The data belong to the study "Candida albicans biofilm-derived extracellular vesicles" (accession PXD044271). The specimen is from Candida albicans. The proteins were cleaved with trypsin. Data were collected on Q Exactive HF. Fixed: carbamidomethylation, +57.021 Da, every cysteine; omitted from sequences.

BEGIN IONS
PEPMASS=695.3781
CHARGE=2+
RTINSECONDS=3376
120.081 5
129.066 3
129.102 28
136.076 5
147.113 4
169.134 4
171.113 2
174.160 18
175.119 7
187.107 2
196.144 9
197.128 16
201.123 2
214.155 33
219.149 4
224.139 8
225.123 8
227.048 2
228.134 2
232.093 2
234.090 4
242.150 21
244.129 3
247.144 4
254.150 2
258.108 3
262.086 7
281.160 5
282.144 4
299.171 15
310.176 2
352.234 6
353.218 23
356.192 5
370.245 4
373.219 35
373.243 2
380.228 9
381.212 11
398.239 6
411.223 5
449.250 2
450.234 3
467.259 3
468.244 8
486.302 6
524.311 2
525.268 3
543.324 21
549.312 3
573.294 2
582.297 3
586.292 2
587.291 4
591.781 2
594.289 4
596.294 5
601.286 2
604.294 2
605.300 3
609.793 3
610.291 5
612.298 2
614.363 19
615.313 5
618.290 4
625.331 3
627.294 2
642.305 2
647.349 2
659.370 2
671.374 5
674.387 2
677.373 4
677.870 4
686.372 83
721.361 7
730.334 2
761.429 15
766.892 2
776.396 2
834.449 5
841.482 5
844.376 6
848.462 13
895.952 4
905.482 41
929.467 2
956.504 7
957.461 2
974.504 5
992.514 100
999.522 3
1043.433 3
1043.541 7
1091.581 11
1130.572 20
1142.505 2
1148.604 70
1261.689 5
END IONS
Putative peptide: QLGVSGSFAGLPTR, 99%
Modified residues: none
Theoretical neutral mass: 1388.7412 Da
Error: +0.3 ppm
Explained intensity: 65%
Cleavages seen: 12 of 13
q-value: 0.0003
Protein match: Mitochondrial thiamine pyrophosphate carrier 1 (MIR1, Q5AP79)
Order taken from the database: P12-T13
Ions assigned: F immonium at 120.081; AG internal at 129.066; LG internal at 171.113; y1 at 175.119; VS internal at 187.107; a2 at 214.155; b2-H2O at 224.139; b2-NH3 at 225.123; SGS internal at 232.093; b2 at 242.150; GVS internal at 244.129; b3-H2O at 281.160; b3-NH3 at 282.144; b3 at 299.171; y3-NH3 at 356.192; a4 at 370.245; y3 at 373.219; b4-H2O at 380.228; b4 at 398.239; b5-H2O at 467.259; b5-NH3 at 468.244; y4 at 486.302; b6-NH3 at 525.268; y5 at 543.324; b7-NH3 at 612.298; y6 at 614.363; parent-H2O²⁺ at 686.372; y7 at 761.429; b8 at 776.396; y8 at 848.462; y9 at 905.482; y10-H2O at 974.504; y10 at 992.514; b11-H2O at 999.522; y11 at 1091.581; y12 at 1148.604; y13 at 1261.689